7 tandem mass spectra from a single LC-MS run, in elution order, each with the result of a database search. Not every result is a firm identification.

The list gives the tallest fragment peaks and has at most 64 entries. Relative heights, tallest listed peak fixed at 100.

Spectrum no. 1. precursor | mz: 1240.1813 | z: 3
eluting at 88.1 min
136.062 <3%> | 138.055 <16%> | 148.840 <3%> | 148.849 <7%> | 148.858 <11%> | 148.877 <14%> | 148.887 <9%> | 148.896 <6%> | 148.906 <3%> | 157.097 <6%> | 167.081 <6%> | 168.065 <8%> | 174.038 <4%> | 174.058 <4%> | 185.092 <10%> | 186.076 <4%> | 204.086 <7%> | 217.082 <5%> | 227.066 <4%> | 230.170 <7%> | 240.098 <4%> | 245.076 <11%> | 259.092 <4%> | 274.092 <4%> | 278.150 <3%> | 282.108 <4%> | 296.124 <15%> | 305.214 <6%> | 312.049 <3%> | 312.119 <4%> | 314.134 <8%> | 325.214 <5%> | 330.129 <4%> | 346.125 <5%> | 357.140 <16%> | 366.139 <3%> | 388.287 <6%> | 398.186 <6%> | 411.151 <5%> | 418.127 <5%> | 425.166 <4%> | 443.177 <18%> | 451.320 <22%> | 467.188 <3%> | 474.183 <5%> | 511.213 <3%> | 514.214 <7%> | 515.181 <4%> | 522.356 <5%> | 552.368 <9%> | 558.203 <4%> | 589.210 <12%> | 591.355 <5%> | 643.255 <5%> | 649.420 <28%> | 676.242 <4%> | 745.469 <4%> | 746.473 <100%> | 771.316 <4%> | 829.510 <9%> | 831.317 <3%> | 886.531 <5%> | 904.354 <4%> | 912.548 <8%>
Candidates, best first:
- [+42.0106]-MEDPSEEAEQPSGDPGMGMDSVEAGDTT[+79.9663]PPTK[+304.2071]	very likely
Fragment assignments:
m/z 174.06: b1+
m/z 296.12: internal PSE-H2O
m/z 305.21: intact tag
m/z 312.12: internal EEA-H2O
m/z 314.13: internal PSE
m/z 325.21: y3++
m/z 330.13: internal EEA
m/z 346.13: internal SEE
m/z 357.14: internal PSGD
m/z 418.13: b3+
m/z 443.18: internal PSEE
m/z 451.32: y1+
m/z 474.18: internal PGMGM
m/z 511.21: internal PSGDPG
m/z 514.21: internal PSEEA
m/z 515.18: b4+
m/z 552.37: y2+
m/z 589.21: internal PGMGMD
m/z 643.26: internal PSEEAE
m/z 649.42: y3+
m/z 746.47: y4+
m/z 829.51: y5-H3PO4+

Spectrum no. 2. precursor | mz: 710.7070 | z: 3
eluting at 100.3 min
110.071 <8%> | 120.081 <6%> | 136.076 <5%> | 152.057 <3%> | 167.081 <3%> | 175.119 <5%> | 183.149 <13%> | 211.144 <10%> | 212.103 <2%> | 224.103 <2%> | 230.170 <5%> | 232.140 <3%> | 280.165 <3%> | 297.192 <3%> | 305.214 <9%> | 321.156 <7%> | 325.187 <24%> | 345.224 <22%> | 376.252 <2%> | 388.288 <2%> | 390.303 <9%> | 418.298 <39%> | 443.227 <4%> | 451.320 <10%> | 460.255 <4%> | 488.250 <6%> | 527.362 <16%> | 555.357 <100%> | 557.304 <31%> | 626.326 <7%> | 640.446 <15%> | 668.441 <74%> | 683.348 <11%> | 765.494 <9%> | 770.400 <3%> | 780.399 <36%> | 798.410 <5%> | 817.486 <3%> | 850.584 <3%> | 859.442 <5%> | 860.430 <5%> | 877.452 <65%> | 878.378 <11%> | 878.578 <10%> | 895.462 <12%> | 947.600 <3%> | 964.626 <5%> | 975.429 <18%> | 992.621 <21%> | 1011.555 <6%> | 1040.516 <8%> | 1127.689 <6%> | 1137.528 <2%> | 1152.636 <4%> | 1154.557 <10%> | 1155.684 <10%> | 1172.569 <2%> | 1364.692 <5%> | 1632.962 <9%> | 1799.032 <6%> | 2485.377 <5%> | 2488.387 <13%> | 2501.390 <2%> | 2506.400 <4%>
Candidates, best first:
- [+304.2071]-IHLPLNYPPGS[+79.9663]PDLGR	near certain
Fragment assignments:
m/z 110.07: imm(H)
m/z 136.08: imm(Y)
m/z 175.12: y1+
m/z 183.15: internal LP-CO
m/z 211.14: internal LP
m/z 232.14: y2+
m/z 305.21: intact tag
m/z 325.19: internal PLN
m/z 345.22: y3+
m/z 390.30: a1+
m/z 418.30: b1+
m/z 443.23: y4-NH3+
m/z 460.26: y4+
m/z 488.25: internal PLNY
m/z 527.36: a2+
m/z 555.36: b2+
m/z 557.30: y5+
m/z 626.33: y6-H3PO4+
m/z 640.45: a3+
m/z 668.44: b3+
m/z 683.35: y7-H3PO4+
m/z 765.49: b4+
m/z 780.40: y8-H3PO4+
m/z 850.58: a5+
m/z 877.45: y9-H3PO4+
m/z 878.38: y8+
m/z 878.58: b5+
m/z 964.63: a6+
m/z 975.43: y9+
m/z 992.62: b6+
m/z 1040.52: y10-H3PO4+
m/z 1127.69: a7+
m/z 1154.56: y11-H3PO4+
m/z 1155.68: b7+
m/z 1364.69: y13-H3PO4+

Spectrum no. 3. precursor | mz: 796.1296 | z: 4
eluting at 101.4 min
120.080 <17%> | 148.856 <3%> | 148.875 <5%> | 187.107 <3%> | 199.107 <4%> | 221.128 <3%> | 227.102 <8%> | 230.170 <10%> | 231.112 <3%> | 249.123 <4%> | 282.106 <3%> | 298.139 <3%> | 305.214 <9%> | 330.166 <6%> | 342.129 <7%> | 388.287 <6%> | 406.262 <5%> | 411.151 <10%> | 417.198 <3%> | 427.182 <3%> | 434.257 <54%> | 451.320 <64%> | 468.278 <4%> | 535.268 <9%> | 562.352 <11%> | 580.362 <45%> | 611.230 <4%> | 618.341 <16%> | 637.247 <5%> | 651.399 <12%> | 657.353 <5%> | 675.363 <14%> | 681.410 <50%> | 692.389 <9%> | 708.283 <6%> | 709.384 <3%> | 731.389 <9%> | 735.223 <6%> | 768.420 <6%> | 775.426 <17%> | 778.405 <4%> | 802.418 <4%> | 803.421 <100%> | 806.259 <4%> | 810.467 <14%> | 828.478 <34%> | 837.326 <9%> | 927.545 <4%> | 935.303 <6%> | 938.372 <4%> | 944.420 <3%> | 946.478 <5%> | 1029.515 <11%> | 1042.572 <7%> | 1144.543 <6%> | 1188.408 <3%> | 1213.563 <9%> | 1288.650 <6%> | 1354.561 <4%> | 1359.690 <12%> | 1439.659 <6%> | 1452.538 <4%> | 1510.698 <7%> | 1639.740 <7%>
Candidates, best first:
- [+304.2071]-EPSGQPEDS[+79.9663]PEAETSTLDVFTEK[+304.2071]	very likely
Fragment assignments:
m/z 120.08: imm(F)
m/z 199.11: internal PE-CO
m/z 221.13: internal FT-CO
m/z 227.10: internal PE
m/z 231.11: internal FT-H2O
m/z 249.12: internal FT
m/z 298.14: internal PEA
m/z 305.21: intact tag
m/z 330.17: internal TLD
m/z 342.13: internal PED
m/z 406.26: a1+
m/z 417.20: internal STLD
m/z 427.18: internal PEAE
m/z 434.26: b1+
m/z 451.32: y1+
m/z 562.35: y2-H2O+
m/z 580.36: y2+
m/z 618.34: b3+
m/z 657.35: b4-H2O+
m/z 675.36: b4+
m/z 681.41: y3+
m/z 735.22: internal PEDS[+79.9663]PE
m/z 775.43: a5+
m/z 778.41: y11-H2O++
m/z 803.42: b5+
m/z 810.47: y4-H2O+
m/z 828.48: y4+
m/z 927.55: y5+
m/z 1029.52: b7+
m/z 1042.57: y6+
m/z 1144.54: b8+
m/z 1213.56: b9-H3PO4+
m/z 1439.66: b11-H3PO4+
m/z 1510.70: b12-H3PO4+
m/z 1639.74: b13-H3PO4+

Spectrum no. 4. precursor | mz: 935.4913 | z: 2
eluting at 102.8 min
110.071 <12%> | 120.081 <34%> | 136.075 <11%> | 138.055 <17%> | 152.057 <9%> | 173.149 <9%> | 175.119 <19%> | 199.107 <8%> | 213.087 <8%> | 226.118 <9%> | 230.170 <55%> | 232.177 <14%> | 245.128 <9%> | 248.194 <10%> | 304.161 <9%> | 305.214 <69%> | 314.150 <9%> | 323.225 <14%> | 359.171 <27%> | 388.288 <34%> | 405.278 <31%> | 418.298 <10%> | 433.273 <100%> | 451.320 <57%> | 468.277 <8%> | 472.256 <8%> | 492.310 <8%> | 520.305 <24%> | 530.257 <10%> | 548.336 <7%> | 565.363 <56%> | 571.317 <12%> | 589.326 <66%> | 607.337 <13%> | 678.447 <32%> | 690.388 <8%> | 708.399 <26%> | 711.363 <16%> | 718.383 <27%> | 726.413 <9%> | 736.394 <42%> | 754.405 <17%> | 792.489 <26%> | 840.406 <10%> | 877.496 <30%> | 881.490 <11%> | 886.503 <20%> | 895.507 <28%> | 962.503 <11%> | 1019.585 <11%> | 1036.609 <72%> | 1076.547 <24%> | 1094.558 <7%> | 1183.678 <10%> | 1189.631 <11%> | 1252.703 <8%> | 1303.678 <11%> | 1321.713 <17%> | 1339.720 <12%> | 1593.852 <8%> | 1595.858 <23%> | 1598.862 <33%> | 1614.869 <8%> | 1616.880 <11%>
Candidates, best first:
- [+304.2071]-QSS[+79.9663]FPFNLNK[+304.2071]	near certain
Fragment assignments:
m/z 120.08: imm(F)
m/z 245.13: internal FP
m/z 305.21: intact tag
m/z 359.17: internal PFN
m/z 405.28: a1+
m/z 433.27: b1+
m/z 451.32: y1+
m/z 472.26: internal PFNL
m/z 492.31: a2+
m/z 520.31: b2+
m/z 548.34: y2-NH3+
m/z 565.36: y2+
m/z 589.33: b3-H3PO4+
m/z 678.45: y3+
m/z 736.39: b4-H3PO4+
m/z 792.49: y4+
m/z 886.50: prec-H3PO4++
m/z 1019.59: y6-NH3+
m/z 1036.61: y6+
m/z 1094.56: b7-H3PO4+
m/z 1183.68: y7+
m/z 1252.70: y8-H3PO4+
m/z 1339.72: y9-H3PO4+

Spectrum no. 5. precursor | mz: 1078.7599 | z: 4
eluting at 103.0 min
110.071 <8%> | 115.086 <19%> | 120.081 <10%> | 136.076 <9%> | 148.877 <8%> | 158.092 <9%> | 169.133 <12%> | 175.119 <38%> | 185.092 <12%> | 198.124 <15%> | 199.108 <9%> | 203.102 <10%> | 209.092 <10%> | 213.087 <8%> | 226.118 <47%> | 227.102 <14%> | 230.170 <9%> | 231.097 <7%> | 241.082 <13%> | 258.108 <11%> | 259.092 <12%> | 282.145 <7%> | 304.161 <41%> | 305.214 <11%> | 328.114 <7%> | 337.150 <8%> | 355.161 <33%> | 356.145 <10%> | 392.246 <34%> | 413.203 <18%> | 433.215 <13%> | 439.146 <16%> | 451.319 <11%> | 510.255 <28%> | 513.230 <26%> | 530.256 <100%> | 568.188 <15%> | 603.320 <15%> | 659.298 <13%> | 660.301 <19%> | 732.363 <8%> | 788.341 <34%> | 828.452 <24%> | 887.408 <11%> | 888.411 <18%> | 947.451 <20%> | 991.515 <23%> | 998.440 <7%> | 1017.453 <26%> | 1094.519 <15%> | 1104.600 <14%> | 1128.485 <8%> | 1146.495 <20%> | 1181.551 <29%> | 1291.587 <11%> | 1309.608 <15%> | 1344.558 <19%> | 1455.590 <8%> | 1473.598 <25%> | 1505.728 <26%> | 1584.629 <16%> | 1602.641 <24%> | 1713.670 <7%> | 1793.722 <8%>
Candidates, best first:
- [+304.2071]-SPPNAGYLVM[+15.9949]VS[+79.9663]HGASAEEPPSLDPVQSFSQEAVNSGR	toss-up
- [+304.2071]-SPPNAGYLVM[+15.9949]VSHGAS[+79.9663]AEEPPSLDPVQSFSQEAVNSGR	long shot
- [+304.2071]-SPPNAGYLVM[+15.9949]VSHGASAEEPPS[+79.9663]LDPVQSFSQEAVNSGR	long shot
The site of the modification is ambiguous.
Fragment assignments (best match):
m/z 110.07: imm(H)
m/z 120.08: imm(F)
m/z 136.08: imm(Y)
m/z 158.09: y1-NH3+
m/z 175.12: y1+
m/z 282.15: internal PPS
m/z 305.21: intact tag
m/z 356.15: internal EEP
m/z 392.25: b1+
m/z 413.20: internal PSLD
m/z 433.22: y4+
m/z 510.26: internal PPSLD
m/z 603.32: y6+
m/z 732.36: y7+
m/z 828.45: b6+
m/z 947.45: y9+
m/z 991.52: b7+
m/z 1094.52: y10+
m/z 1104.60: b8+
m/z 1181.55: y11+
m/z 1309.61: y12+
m/z 1505.73: y14+

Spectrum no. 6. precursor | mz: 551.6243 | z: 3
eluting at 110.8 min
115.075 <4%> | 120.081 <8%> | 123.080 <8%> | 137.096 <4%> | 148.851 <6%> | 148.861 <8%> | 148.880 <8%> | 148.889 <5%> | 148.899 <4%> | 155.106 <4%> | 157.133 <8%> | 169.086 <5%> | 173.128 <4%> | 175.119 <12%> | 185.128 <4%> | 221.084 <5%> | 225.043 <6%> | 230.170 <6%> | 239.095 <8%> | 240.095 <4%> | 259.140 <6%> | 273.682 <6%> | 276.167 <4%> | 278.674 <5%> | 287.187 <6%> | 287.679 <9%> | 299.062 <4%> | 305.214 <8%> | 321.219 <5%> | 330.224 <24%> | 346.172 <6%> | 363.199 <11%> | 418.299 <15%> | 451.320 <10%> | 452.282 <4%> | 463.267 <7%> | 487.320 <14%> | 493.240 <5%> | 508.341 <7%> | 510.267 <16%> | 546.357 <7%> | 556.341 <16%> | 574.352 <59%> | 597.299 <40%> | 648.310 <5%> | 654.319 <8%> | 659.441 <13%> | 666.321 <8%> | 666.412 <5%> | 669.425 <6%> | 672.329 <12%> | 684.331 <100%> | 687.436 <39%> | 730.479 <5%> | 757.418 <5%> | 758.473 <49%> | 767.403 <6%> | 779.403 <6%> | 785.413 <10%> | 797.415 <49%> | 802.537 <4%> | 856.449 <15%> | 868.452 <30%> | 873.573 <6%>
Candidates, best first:
- [+304.2071]-LS[+79.9663]SLALSSFSTR	very likely
Fragment assignments:
m/z 120.08: imm(F)
m/z 157.13: internal LA-CO
m/z 175.12: y1+
m/z 185.13: internal LA
m/z 259.14: y2-NH3+
m/z 276.17: y2+
m/z 305.21: intact tag
m/z 346.17: y3-NH3+
m/z 363.20: y3+
m/z 418.30: b1+
m/z 487.32: b2-H3PO4+
m/z 493.24: y4-NH3+
m/z 510.27: y4+
m/z 574.35: b3-H3PO4+
m/z 597.30: y5+
m/z 654.32: b3-H2O+
m/z 666.32: y6-H2O+
m/z 672.33: b3+
m/z 684.33: y6+
m/z 687.44: b4-H3PO4+
m/z 757.42: a4+
m/z 758.47: b5-H3PO4+
m/z 767.40: b4-H2O+
m/z 779.40: y7-H2O+
m/z 785.41: b4+
m/z 797.42: y7+
m/z 856.45: b5+
m/z 868.45: y8+

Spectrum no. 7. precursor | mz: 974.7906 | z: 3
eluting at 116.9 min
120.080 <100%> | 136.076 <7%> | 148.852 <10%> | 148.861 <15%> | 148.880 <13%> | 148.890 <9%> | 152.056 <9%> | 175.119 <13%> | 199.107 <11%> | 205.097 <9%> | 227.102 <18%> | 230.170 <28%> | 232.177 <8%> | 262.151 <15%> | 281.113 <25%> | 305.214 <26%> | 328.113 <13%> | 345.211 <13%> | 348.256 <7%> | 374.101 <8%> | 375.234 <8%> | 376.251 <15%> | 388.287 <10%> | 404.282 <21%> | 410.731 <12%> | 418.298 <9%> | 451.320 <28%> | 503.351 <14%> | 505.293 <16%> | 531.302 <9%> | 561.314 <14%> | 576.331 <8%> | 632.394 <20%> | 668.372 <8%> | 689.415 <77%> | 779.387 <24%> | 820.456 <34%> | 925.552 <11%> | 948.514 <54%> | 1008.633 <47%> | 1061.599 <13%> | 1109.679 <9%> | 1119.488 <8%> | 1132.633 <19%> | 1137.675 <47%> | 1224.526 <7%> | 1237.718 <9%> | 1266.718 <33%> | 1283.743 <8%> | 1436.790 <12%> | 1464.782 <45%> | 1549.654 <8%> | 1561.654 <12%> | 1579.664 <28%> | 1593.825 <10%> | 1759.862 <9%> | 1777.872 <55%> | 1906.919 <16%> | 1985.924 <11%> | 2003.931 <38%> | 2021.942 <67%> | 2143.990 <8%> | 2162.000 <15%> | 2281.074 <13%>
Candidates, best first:
- [+304.2071]-VVEGMQLALPEESSS[+79.9663]SDSMWLSR	long shot
- [+304.2071]-VVEGMQLALPEESSSS[+79.9663]DSMWLSR	long shot
- [+304.2071]-VVEGMQLALPEESS[+79.9663]SSDSMWLSR	long shot
- [+304.2071]-VVEGMQLALPEES[+79.9663]SSSDSMWLSR	long shot
The site of the modification is ambiguous.
Fragment assignments (best match):
m/z 175.12: y1+
m/z 262.15: y2+
m/z 305.21: intact tag
m/z 375.23: y3+
m/z 404.28: b1+
m/z 503.35: b2+
m/z 561.31: y4+
m/z 632.39: b3+
m/z 689.42: b4+
m/z 779.39: y6+
m/z 820.46: b5+
m/z 948.51: b6+
m/z 1061.60: b7+
m/z 1132.63: b8+
m/z 1224.53: y11-H3PO4+
m/z 1579.66: y14-H3PO4+
m/z 2143.99: b17+

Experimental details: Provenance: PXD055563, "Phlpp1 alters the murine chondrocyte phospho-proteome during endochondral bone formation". The sample was obtained from Mus musculus. Recorded for this sample: material: chondrocytes; extract: phosphopeptide enriched (Fe-NTA); fraction: 09. Enzymatic digestion was performed using trypsin. Source instrument: Orbitrap Fusion Lumos.